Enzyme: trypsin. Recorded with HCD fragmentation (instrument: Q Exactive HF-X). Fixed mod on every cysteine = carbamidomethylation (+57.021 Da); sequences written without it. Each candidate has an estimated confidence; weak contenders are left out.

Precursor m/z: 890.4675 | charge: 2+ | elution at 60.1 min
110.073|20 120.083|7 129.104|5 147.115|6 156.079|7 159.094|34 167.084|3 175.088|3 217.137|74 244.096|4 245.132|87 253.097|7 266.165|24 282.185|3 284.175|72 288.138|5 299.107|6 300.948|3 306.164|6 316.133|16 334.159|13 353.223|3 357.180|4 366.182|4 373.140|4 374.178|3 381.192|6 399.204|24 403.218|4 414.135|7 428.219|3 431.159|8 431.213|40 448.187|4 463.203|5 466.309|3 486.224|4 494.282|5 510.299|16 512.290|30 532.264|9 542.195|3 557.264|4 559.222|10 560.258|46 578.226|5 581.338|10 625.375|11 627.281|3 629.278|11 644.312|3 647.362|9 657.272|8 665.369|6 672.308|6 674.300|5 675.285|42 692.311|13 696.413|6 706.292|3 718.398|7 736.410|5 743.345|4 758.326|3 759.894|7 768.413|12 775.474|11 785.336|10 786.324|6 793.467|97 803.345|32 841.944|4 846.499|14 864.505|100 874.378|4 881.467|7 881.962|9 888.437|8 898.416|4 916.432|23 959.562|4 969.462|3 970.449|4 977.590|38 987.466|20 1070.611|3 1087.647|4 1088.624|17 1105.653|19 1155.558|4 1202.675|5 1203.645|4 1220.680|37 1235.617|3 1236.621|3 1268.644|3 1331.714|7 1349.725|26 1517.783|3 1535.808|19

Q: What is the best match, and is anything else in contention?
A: PFWEDQIAPAILDHK (prob. 0.99)

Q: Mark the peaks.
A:
y1 +K: 147.115
y2 +H: 284.175
y3 +D: 399.204
y4 +L: 512.290
y5 +I: 625.375
y6 +A: 696.413
y7 +P: 793.467
y8 +A: 864.505
y9 +I: 977.590
y10 +Q: 1105.653
y11 +D: 1220.680
y12 +E: 1349.725
y13 +W: 1535.808
y13^2: 768.413
y14^2 +F: 841.944
b2 +PF: 245.132
b3 +W: 431.213
b4 +E: 560.258
b5 +D: 675.285
b6 +Q: 803.345
b7 +I: 916.432
b8 +A: 987.466
b10 +PA: 1155.558
b11 +I: 1268.644
y1-H2O: 129.104
y2-H2O: 266.165
y3-H2O: 381.192
y4-H2O: 494.282
y8-H2O: 846.499
y10-H2O: 1087.647
y10-NH3: 1088.624
y11-H2O: 1202.675
y11-NH3: 1203.645
y12-H2O: 1331.714
y13-H2O: 1517.783
y13-NH3^2: 759.894
b5-H2O: 657.272
b6-H2O: 785.336
b6-NH3: 786.324
b7-H2O: 898.416
b8-H2O: 969.462
b8-NH3: 970.449
a2: 217.137
a3: 403.218
a4: 532.264
a7: 888.437
precursor-H2O^2: 881.467
precursor-NH3^2: 881.962
int DQ: 244.096
int DH: 253.097
int IAP: 282.185
int WE-CO: 288.138
int FW-CO: 306.164
int WE: 316.133
int FW: 334.159
int IAPA: 353.223
int DQI: 357.180
int LDH: 366.182
int EDQ: 373.140
int DQIA: 428.219
int WED: 431.159
int FWE: 463.203
int EDQI: 486.224
int PAILD: 510.299
int WEDQ: 559.222
int PAILDH: 647.362
immonium H: 110.073
immonium F: 120.083
immonium W: 159.094